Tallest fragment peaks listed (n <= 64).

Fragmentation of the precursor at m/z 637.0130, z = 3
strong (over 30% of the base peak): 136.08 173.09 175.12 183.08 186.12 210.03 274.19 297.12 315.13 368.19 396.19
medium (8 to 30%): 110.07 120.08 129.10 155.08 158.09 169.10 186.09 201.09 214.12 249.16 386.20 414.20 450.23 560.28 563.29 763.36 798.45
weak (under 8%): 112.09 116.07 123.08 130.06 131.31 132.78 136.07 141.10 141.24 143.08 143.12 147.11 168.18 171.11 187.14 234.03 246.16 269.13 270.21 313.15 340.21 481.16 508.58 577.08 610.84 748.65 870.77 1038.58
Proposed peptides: {"EANVVAAQATRPGIQEVR": "very likely"}
Calculated mass: 1908.0177 Da
Error: -0.3 ppm
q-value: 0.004
Protein's organism: Synechococcus elongatus
Neutral mass: 1908.017 Da
Stretches of unproven order: E1-A2, V5-R11, P12-E16
Peaks accounted for:
* 175.12 = y1
* 274.19 = y2
* 798.45 = y7
* 201.09 = b2
* 315.13 = b3
* 414.20 = b4
* 158.09 = y1-NH3
* 386.20 = y3-NH3
* 183.08 = b2-H2O
* 297.12 = b3-H2O
* 396.19 = b4-H2O
* 173.09 = a2
* 143.08 = int. AA
* 143.12 = int. VA-CO
* 155.08 = int. PG
* 171.11 = int. VA
* 186.09 = int. AN
* 186.12 = int. NV-CO
* 214.12 = int. NV
* 112.09 = R-NH3 immonium

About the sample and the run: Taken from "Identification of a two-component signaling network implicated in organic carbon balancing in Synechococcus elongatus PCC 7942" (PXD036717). Sampled organism(s): Synechococcus elongatus PCC 7942 = FACHB-805. Sample details: strain: PCC 7942; material: cells; genotype: sucrose export strain (CscB-SPS); extract: streptavidin-enriched biotinylated proteins; comparison: RpaA-APEX2 bait versus parent strain without fusion. Digested with trypsin. Note that the instrument was Q Exactive. Fragment peaks have been charge-reduced to 1+ wherever their charge could be determined.